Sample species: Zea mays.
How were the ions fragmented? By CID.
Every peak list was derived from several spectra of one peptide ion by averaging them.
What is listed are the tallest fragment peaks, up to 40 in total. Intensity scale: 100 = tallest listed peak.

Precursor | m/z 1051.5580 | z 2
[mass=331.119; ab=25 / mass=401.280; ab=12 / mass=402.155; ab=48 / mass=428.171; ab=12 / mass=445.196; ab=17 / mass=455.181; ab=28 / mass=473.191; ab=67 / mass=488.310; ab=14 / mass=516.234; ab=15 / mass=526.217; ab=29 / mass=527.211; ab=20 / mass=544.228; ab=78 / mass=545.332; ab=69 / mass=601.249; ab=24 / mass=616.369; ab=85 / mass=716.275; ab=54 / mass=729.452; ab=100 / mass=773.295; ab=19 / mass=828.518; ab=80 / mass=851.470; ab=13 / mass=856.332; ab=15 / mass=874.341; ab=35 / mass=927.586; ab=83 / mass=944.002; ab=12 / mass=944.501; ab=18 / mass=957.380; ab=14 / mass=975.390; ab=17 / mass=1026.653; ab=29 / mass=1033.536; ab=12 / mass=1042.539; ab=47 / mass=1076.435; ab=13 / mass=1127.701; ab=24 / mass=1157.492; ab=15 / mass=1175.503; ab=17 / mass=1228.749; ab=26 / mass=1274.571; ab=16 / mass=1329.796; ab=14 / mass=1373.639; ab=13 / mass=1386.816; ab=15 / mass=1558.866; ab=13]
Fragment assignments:
y3	401.28
y4	488.31
y5	545.33
y6	616.37
y7	729.45
y8	828.52
y9	927.59
y10	1026.65
y11	1127.70
y12	1228.75
y13	1329.80
y14	1386.82
y16	1558.87
y20++	944.00
b3	331.12
b4	402.16
b5	473.19
b6	544.23
b7	601.25
b8	716.28
b9	773.30
b10	874.34
b11	975.39
b12	1076.44
b13	1175.50
b14	1274.57
b15	1373.64
b5-H2O	455.18
b6-H2O	526.22
b10-H2O	856.33
b11-H2O	957.38
b13-H2O	1157.49
a5	445.20
a6	516.23
parent-H2O++	1042.54
b6-H2O iso1	527.21
y20++ iso1	944.50
Leading candidate: SQDAAAGDGTTTVVVLAGSLLR
Probability: 99%
Alternatives: none found
Modified residues: none
Molecular formula: C88H152N26O33
Cleavages seen: 18 of 21